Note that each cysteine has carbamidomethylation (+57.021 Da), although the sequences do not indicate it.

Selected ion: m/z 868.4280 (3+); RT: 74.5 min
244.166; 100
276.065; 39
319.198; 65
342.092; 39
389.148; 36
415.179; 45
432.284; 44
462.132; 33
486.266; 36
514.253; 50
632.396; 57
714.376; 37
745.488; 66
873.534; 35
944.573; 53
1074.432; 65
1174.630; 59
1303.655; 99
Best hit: VN(+0.98)GELVDACDLIEN(+0.98)DAQLSIITAK (confidence 80%)
Measured neutral mass: 2602.262 Da
Peaks accounted for:
y3: 319.198
y4: 432.284
y6: 632.396
y7: 745.488
y8: 873.534
y9: 944.573
y11: 1174.630
y12: 1303.655
b5: 514.253
b10: 1074.432
CD internal: 276.065
CDL internal: 389.148
N(+0.98)GEL internal: 415.179
DACD internal: 462.132

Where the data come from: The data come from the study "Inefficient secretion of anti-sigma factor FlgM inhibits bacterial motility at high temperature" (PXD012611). The sample analysed here came from Escherichia coli. The sample: run type: fraction series; material: cells; pool: peptides of all growth temperatures (37°C and 42°C); extract: high pH reversed-phase peptide fraction. Protease used: trypsin. What were the spectra measured on? Q Exactive.